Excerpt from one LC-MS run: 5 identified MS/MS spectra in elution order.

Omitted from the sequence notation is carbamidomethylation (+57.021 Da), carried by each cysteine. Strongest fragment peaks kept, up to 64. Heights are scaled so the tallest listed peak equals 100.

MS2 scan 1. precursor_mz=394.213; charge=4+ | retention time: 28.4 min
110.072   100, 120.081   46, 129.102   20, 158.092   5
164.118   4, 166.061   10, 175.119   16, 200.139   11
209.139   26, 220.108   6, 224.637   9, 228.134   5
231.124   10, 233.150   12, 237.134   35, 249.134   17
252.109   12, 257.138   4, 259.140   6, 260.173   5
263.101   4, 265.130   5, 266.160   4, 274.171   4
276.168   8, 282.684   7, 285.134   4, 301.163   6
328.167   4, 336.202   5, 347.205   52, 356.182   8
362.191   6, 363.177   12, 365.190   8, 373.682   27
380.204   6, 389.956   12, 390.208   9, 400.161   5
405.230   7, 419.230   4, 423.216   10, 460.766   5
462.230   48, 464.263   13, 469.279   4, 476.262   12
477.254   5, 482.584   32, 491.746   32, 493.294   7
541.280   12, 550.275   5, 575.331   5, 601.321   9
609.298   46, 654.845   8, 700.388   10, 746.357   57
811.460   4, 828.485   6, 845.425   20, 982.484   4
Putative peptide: KHNIVHVHFDATR
Match confidence: 0.99
Lower-ranked matches: none found
Elemental formula: C70H108N24O18
Bonds covered: 12 of 12
Protein match: WD repeat and FYVE domain-containing protein 2 (WDFY2, Q96P53)
Annotated peaks:
110.072   100 [H immonium], 120.081   46 [F immonium], 129.102   20 [?], 158.092   5 [y1-NH3]
164.118   4 [?], 166.061   10 [?], 175.119   16 [y1], 200.139   11 [NI-CO internal]
209.139   26 [VH-CO internal], 220.108   6 [?], 224.637   9 [?], 228.134   5 [NI internal]
231.124   10 [?], 233.150   12 [?], 237.134   35 [VH internal], 249.134   17 [b2-NH3]
252.109   12 [HN internal], 257.138   4 [HF-CO internal], 259.140   6 [y2-NH3], 260.173   5 [?]
263.101   4 [FD internal], 265.130   5 [?], 266.160   4 [b2], 274.171   4 [?]
276.168   8 [y2], 282.684   7 [?], 285.134   4 [HF internal], 301.163   6 [?]
328.167   4 [y8 3+], 336.202   5 [VHV internal], 347.205   52 [y3], 356.182   8 [?]
362.191   6 [b3-H2O], 363.177   12 [b3-NH3], 365.190   8 [HNI internal], 373.682   27 [y6 2+]
380.204   6 [b3], 389.956   12 [prec-NH3 4+], 390.208   9 [prec-NH3 4+ iso1], 400.161   5 [HFD internal]
405.230   7 [?], 419.230   4 [?], 423.216   10 [y7 2+], 460.766   5 [?]
462.230   48 [y4], 464.263   13 [HNIV internal], 469.279   4 [?], 476.262   12 [b4-NH3]
477.254   5 [?], 482.584   32 [y12 3+], 491.746   32 [y8 2+], 493.294   7 [?]
541.280   12 [y9 2+], 550.275   5 [?], 575.331   5 [b5-NH3], 601.321   9 [?]
609.298   46 [y5], 654.845   8 [y11 2+], 700.388   10 [?], 746.357   57 [y6]
811.460   4 [b7-NH3], 828.485   6 [b7], 845.425   20 [y7], 982.484   4 [y8]

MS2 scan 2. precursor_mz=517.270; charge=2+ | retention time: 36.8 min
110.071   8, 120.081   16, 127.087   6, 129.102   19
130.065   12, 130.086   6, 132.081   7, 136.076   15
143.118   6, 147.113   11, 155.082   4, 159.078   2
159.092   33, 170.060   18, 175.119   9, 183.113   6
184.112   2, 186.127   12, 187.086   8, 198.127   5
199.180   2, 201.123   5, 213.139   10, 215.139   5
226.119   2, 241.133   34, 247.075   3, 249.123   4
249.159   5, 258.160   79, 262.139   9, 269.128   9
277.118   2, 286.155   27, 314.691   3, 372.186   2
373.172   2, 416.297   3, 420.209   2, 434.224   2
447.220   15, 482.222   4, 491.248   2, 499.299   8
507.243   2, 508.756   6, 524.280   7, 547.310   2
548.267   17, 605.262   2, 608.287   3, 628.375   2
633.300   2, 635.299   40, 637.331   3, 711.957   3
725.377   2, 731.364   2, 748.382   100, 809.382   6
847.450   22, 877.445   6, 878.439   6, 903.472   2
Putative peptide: WVLSTGQDK
Match confidence: 0.99
Lower-ranked matches: none found
Elemental formula: C46H72N12O15
Bonds covered: 7 of 8
Protein match: WD repeat and FYVE domain-containing protein 2 (WDFY2, Q96P53)
Annotated peaks:
110.071   8 [?], 120.081   16 [?], 127.087   6 [?], 129.102   19 [y1-H2O]
130.065   12 [?], 130.086   6 [y1-NH3], 132.081   7 [?], 136.076   15 [?]
143.118   6 [?], 147.113   11 [y1], 155.082   4 [?], 159.078   2 [TG internal]
159.092   33 [W immonium], 170.060   18 [?], 175.119   9 [?], 183.113   6 [LS-H2O internal]
184.112   2 [?], 186.127   12 [?], 187.086   8 [?], 198.127   5 [?]
199.180   2 [?], 201.123   5 [LS internal], 213.139   10 [?], 215.139   5 [?]
226.119   2 [?], 241.133   34 [?], 247.075   3 [?], 249.123   4 [?]
249.159   5 [?], 258.160   79 [a2], 262.139   9 [y2], 269.128   9 [?]
277.118   2 [?], 286.155   27 [b2], 314.691   3 [?], 372.186   2 [y3-H2O]
373.172   2 [y3-NH3], 416.297   3 [?], 420.209   2 [?], 434.224   2 [?]
447.220   15 [y4], 482.222   4 [?], 491.248   2 [?], 499.299   8 [?]
507.243   2 [?], 508.756   6 [prec-NH3 2+], 524.280   7 [?], 547.310   2 [?]
548.267   17 [y5], 605.262   2 [?], 608.287   3 [?], 628.375   2 [?]
633.300   2 [?], 635.299   40 [y6], 637.331   3 [?], 711.957   3 [?]
725.377   2 [?], 731.364   2 [?], 748.382   100 [y7], 809.382   6 [?]
847.450   22 [y8], 877.445   6 [?], 878.439   6 [?], 903.472   2 [?]

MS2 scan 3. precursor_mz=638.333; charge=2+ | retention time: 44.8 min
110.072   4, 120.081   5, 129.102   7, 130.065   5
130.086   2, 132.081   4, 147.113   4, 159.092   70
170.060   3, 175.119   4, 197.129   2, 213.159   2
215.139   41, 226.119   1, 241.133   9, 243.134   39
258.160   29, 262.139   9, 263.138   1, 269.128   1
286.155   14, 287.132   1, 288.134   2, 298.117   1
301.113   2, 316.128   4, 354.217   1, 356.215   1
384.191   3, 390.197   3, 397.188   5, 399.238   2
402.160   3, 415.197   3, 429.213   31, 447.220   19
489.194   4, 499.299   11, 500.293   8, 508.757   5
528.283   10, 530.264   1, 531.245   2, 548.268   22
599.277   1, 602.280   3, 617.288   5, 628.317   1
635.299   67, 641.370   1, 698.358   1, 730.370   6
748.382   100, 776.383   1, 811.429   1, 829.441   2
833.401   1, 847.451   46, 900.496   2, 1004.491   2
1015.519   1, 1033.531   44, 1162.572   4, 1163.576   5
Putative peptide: LEWVLSTGQDK
Match confidence: 0.99
Lower-ranked matches: none found
Elemental formula: C57H90N14O19
Bonds covered: 10 of 10
Protein match: WD repeat and FYVE domain-containing protein 2 (WDFY2, Q96P53)
Annotated peaks:
110.072   4 [?], 120.081   5 [?], 129.102   7 [y1-H2O], 130.065   5 [?]
130.086   2 [y1-NH3], 132.081   4 [?], 147.113   4 [y1], 159.092   70 [W immonium]
170.060   3 [?], 175.119   4 [?], 197.129   2 [?], 213.159   2 [VL internal]
215.139   41 [a2], 226.119   1 [?], 241.133   9 [?], 243.134   39 [b2]
258.160   29 [WV-CO internal], 262.139   9 [y2], 263.138   1 [?], 269.128   1 [?]
286.155   14 [WV internal], 287.132   1 [?], 288.134   2 [EW-CO internal], 298.117   1 [EW-H2O internal]
301.113   2 [GQD internal], 316.128   4 [EW internal], 354.217   1 [?], 356.215   1 [?]
384.191   3 [?], 390.197   3 [y3], 397.188   5 [EWV-H2O internal], 399.238   2 [WVL internal]
402.160   3 [TGQD internal], 415.197   3 [EWV internal], 429.213   31 [b3], 447.220   19 [y4]
489.194   4 [?], 499.299   11 [?], 500.293   8 [?], 508.757   5 [y9-NH3 2+]
528.283   10 [b4], 530.264   1 [?], 531.245   2 [y5-NH3], 548.268   22 [y5]
599.277   1 [?], 602.280   3 [?], 617.288   5 [y6-H2O], 628.317   1 [?]
635.299   67 [y6], 641.370   1 [b5], 698.358   1 [?], 730.370   6 [y7-H2O]
748.382   100 [y7], 776.383   1 [?], 811.429   1 [b7-H2O], 829.441   2 [b7]
833.401   1 [?], 847.451   46 [y8], 900.496   2 [?], 1004.491   2 [?]
1015.519   1 [y9-H2O], 1033.531   44 [y9], 1162.572   4 [y10], 1163.576   5 [y10 iso1]

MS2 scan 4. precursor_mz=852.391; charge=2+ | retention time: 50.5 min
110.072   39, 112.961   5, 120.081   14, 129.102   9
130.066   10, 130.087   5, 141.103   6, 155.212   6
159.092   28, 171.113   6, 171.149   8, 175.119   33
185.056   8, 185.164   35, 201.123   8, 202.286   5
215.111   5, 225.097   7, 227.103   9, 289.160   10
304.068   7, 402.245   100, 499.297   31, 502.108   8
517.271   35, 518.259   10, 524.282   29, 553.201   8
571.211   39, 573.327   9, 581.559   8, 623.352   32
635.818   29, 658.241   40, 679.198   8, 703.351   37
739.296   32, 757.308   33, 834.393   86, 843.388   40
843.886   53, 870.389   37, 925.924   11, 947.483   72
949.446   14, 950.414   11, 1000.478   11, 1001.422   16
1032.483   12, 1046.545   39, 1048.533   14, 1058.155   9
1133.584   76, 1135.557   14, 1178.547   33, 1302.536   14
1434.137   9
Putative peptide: SGSSDHSVIMWDIGGR
Match confidence: 0.99
Lower-ranked matches: none found
Elemental formula: C71H110N22O25S
Bonds covered: 10 of 15
Protein match: WD repeat and FYVE domain-containing protein 2 (WDFY2, Q96P53)
Annotated peaks:
110.072   39 [H immonium], 112.961   5 [?], 120.081   14 [?], 129.102   9 [?]
130.066   10 [?], 130.087   5 [?], 141.103   6 [?], 155.212   6 [?]
159.092   28 [W immonium], 171.113   6 [IG internal], 171.149   8 [?], 175.119   33 [y1]
185.056   8 [?], 185.164   35 [?], 201.123   8 [?], 202.286   5 [?]
215.111   5 [y2-NH3], 225.097   7 [HS internal], 227.103   9 [?], 289.160   10 [y3]
304.068   7 [?], 402.245   100 [y4], 499.297   31 [?], 502.108   8 [?]
517.271   35 [y5], 518.259   10 [?], 524.282   29 [?], 553.201   8 [b6-H2O]
571.211   39 [b6], 573.327   9 [?], 581.559   8 [?], 623.352   32 [?]
635.818   29 [y11 2+], 658.241   40 [b7], 679.198   8 [?], 703.351   37 [y6]
739.296   32 [b8-H2O], 757.308   33 [b8], 834.393   86 [y7], 843.388   40 [prec-H2O 2+]
843.886   53 [prec-NH3 2+], 870.389   37 [b9], 925.924   11 [?], 947.483   72 [y8]
949.446   14 [?], 950.414   11 [?], 1000.478   11 [?], 1001.422   16 [b10]
1032.483   12 [?], 1046.545   39 [y9], 1048.533   14 [?], 1058.155   9 [?]
1133.584   76 [y10], 1135.557   14 [?], 1178.547   33 [?], 1302.536   14 [b12]
1434.137   9 [?]

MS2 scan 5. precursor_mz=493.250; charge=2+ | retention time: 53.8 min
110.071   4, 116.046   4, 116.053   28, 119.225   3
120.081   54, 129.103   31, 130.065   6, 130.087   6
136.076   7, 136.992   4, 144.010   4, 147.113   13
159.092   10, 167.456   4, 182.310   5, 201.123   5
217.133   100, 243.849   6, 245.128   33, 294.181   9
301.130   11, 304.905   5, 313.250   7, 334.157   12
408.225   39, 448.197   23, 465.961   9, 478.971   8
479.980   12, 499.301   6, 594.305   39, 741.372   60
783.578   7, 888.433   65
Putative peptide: PFFWNFK
Match confidence: 0.99
Lower-ranked matches: none found
Elemental formula: C53H64N10O9
Bonds covered: 6 of 6
Protein match: WD repeat and FYVE domain-containing protein 2 (WDFY2, Q96P53)
Annotated peaks:
110.071   4 [?], 116.046   4 [?], 116.053   28 [?], 119.225   3 [?]
120.081   54 [F immonium], 129.103   31 [y1-H2O], 130.065   6 [?], 130.087   6 [y1-NH3]
136.076   7 [?], 136.992   4 [?], 144.010   4 [?], 147.113   13 [y1]
159.092   10 [W immonium], 167.456   4 [?], 182.310   5 [?], 201.123   5 [?]
217.133   100 [a2], 243.849   6 [?], 245.128   33 [b2], 294.181   9 [y2]
301.130   11 [WN internal], 304.905   5 [?], 313.250   7 [?], 334.157   12 [FW internal]
408.225   39 [y3], 448.197   23 [FWN internal], 465.961   9 [?], 478.971   8 [?]
479.980   12 [?], 499.301   6 [?], 594.305   39 [y4], 741.372   60 [y5]
783.578   7 [?], 888.433   65 [y6]

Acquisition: Sample origin: Homo sapiens. Ions fragmented via HCD.